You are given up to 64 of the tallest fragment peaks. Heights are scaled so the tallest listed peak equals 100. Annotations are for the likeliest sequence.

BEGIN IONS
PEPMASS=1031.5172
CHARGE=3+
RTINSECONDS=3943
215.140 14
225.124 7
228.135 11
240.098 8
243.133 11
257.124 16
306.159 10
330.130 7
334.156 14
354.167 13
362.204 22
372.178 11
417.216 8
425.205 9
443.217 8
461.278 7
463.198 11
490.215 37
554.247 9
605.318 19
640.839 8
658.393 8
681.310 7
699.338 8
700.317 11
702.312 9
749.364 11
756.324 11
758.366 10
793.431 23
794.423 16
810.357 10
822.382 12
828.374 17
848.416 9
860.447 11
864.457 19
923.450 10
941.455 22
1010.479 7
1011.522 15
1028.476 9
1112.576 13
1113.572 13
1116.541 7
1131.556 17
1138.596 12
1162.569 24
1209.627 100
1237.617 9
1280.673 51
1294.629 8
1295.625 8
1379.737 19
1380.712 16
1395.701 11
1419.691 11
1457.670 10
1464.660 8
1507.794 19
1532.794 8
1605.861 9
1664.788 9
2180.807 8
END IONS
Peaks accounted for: 362.20 = y3 +TNK, 461.28 = y4 +V, 793.43 = y7 +GFQ, 864.46 = y8 +A, 1011.52 = y9 +F, 1112.58 = y10 +T, 1209.63 = y11 +P, 605.32 = y11(2+), 1280.67 = y12 +A, 640.84 = y12(2+), 1379.74 = y13 +V, 1507.79 = y15 +GA, 243.13 = b2 +EI, 372.18 = b3 +E, 443.22 = b4 +A, 700.32 = b6 +EQ, 828.37 = b7 +Q, 941.46 = b8 +L, 1028.48 = b9 +S, 1457.67 = b13, 225.12 = b2-H2O, 354.17 = b3-H2O, 425.21 = b4-H2O, 554.25 = b5-H2O, 810.36 = b7-H2O, 923.45 = b8-H2O, 1010.48 = b9-H2O, 215.14 = a2, 228.14 = internal NL, 257.12 = internal QQ, 330.13 = internal EAE, 417.22 = internal APTF, 1113.57 = y10 iso1
What it could be:
1) EIEAEQQLSSDNLQGAVAPTFAGFQVTNK (confidence 0.99)
Formula: C134H210N36O48 | Calculated monoisotopic mass: 3091.5098 Da | Mass error: +6.4 ppm | Bond coverage: 18 of 28 | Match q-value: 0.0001 | Measured neutral mass: 3091.530 Da | Residues whose order the peaks leave open: E1-I2, E5-Q6, S10-L13, G15-A16, G23-Q25, T27-K29

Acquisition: The peptides come from proteins digested with trypsin. The experiment used HCD for fragmentation.